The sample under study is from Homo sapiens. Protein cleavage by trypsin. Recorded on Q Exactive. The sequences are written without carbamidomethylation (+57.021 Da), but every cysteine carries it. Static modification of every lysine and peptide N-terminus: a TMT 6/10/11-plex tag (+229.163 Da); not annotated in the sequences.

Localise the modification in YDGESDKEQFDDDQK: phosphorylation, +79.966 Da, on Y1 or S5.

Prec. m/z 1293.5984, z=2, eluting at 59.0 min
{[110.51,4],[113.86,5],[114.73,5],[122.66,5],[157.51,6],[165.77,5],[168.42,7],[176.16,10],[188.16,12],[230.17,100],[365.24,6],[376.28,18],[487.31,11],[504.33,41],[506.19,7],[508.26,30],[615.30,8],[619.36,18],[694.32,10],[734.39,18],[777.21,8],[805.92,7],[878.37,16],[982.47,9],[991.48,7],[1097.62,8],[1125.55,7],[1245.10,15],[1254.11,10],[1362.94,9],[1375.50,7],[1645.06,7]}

There is a fit between b2+ at 508.26 and b4+ at 694.32 and S5, and none between b2+ at 508.26 and b4+ at 694.32 and Y1. YDGES[Phospho]DKEQFDDDQK, modified at S5.

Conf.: 99%
Annotation: cleaved tag 230.17, y2+ 504.33, b2+ 508.26, y3+ 619.36, y4+ 734.39, y1+ 376.28, b6-H3PO4+ 878.37, y2-NH3+ 487.31, b4+ 694.32, y9++ 805.92, int QFDD 506.19, a1+ 365.24